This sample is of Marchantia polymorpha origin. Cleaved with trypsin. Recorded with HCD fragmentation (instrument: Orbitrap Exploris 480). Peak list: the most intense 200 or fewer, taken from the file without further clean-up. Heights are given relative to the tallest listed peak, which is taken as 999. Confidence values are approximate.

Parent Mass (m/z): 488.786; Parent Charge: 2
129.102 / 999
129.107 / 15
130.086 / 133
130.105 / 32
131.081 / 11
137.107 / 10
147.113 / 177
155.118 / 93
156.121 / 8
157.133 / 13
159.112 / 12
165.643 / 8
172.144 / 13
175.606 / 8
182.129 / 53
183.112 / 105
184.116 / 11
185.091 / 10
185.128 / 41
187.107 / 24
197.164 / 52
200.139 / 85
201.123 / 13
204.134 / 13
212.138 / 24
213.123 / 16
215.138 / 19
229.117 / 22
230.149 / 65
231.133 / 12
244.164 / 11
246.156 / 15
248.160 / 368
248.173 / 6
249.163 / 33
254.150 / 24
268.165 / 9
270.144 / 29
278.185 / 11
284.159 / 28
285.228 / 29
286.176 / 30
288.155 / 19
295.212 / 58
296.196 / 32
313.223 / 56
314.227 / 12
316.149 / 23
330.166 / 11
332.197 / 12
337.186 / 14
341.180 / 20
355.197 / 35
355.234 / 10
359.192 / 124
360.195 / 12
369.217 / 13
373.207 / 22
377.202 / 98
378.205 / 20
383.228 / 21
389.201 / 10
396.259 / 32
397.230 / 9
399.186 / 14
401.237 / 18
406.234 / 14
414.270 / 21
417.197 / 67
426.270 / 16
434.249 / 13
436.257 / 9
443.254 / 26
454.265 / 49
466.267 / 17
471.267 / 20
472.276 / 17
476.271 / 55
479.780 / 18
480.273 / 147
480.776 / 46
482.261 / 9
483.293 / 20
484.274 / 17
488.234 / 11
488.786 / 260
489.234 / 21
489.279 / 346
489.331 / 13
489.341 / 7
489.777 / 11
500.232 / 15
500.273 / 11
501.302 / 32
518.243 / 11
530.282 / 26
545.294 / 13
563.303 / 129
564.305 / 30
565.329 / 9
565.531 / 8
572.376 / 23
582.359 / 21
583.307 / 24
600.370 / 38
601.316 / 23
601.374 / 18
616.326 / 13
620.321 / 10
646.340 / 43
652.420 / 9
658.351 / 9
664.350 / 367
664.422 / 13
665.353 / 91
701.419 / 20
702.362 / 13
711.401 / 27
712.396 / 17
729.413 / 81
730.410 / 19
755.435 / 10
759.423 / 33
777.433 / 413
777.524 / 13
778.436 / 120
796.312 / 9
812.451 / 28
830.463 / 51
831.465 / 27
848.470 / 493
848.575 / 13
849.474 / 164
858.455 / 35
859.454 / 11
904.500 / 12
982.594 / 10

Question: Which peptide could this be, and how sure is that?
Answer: KAITSVETK
Confidence: high, 99%
Other candidates: none

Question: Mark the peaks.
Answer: y1-18 at 129.102; y8 at 848.470; y7 at 777.433; y2 at 248.160; y6 at 664.350; p^2+ at 488.786; y1 at 147.113; y8 isotope at 849.474; p-17^2+ at 480.273; y1-17 at 130.086; y5 at 563.303; y3-18 at 359.192; y7 isotope at 778.436; b2-17 at 183.112; y3 at 377.202; y6 isotope at 665.353; b2 at 200.139; b7 at 729.413; int(TSVE) at 417.197; y2-18 at 230.149; b3-18 at 295.212; b3 at 313.223; y4 at 476.271; b2-18 at 182.129; b8 at 830.463; p-17^2+ isotope at 480.776; y6-18 at 646.340; int(AI) at 185.128; b6 at 600.370; y2 isotope at 249.163; y7-18 at 759.423; b4-18 at 396.259; y1-18 isotope at 130.105; b3-17 at 296.196; b5 at 501.302; int(AIT) at 286.176; y5 isotope at 564.305; a3 at 285.228; int(TSV-18) at 270.144; b8-18 at 812.451; b7-18 at 711.401; b8 isotope at 831.465; int(SV) at 187.107; a6 at 572.376; int(SVE) at 316.149; int(VE) at 229.117; int(AITS) at 373.207; b6-18 at 582.359; b4 at 414.270; b5-18 at 483.293; a7 at 701.419; y3 isotope at 378.205; b7 isotope at 730.410; int(TSV) at 288.155; int(IT) at 215.138; int(ITSV) at 401.237; p-18^2+ at 479.780; b6 isotope at 601.374; b5-17 at 484.274; y5-18 at 545.294; int(AI-28) at 157.133; a2 at 172.144; int(VE-28) at 201.123; int(SV-28) at 159.112; b3 isotope at 314.227; y2-17 at 231.133; y3-18 isotope at 360.195; int(VET) at 330.166; b2-17 isotope at 184.116; int(AIT-18) at 268.165

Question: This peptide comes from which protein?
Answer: Uncharacterized protein (Mp_3g19350, A0AAF6B2I9), residues 3006 to 3014 (not unique: other genes encoding it, 1).

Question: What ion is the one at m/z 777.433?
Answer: m/z 777.433 is due to y7, that is, the last 7 residues (ITSVETK), charge 1+.

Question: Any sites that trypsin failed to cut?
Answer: 1 missed, following K1.